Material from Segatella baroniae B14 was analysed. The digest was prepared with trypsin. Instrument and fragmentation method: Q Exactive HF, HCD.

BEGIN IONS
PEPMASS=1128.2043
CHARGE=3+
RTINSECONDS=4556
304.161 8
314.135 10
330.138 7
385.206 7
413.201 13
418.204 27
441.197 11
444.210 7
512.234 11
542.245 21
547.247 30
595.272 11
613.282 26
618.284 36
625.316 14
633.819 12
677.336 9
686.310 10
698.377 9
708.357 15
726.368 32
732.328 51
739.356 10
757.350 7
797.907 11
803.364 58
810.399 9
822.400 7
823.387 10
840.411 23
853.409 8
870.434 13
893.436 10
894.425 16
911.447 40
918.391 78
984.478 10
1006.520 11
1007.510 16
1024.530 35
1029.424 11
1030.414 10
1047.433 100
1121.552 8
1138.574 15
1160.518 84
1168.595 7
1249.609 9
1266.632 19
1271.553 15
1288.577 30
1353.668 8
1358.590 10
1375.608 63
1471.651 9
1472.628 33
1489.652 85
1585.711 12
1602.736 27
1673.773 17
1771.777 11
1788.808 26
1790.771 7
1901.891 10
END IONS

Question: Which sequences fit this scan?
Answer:
1) TPDVEALNALNQSQLDALNSQLEDANAENER - firm, 99%

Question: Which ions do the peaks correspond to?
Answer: 1047.433 = y9+, 1489.652 = y13+, 1160.518 = y10+, 918.391 = y8+, 1375.608 = y12+, 803.364 = y7+, 732.328 = y6+, 911.447 = b9+, 618.284 = y5+, 1024.530 = b10+, 1472.628 = y13-NH3+, 726.368 = b7+, 1288.577 = y11+, 547.247 = y4+, 418.204 = y3+, 1602.736 = y14+, 613.282 = b6+, 1788.808 = y16+, 840.411 = b8+, 542.245 = b5+, 1266.632 = b12+, 1673.773 = y15+, 894.425 = b9-NH3+, 1007.510 = b10-NH3+, 1138.574 = b11+, 1271.553 = y11-NH3+, 708.357 = b7-H2O+, 625.316 = int(PDVEAL), 413.201 = b4+, 1585.711 = y14-NH3+, 1006.520 = b10-H2O+, 1771.777 = y16-NH3+, 1029.424 = y9-H2O+, 441.197 = int(PDVE), 595.272 = b6-H2O+, 512.234 = int(PDVEA), 893.436 = b9-H2O+, 1901.891 = y17+, 1030.414 = y9-NH3+, 314.135 = b3+, 1358.590 = y12-NH3+, 823.387 = b8-NH3+, 1249.609 = b12-NH3+, 1471.651 = y13-H2O+, 1353.668 = b13+, 1121.552 = b11-NH3+, 304.161 = y2+, 444.210 = int(SQLD), 385.206 = a4+, 822.400 = b8-H2O+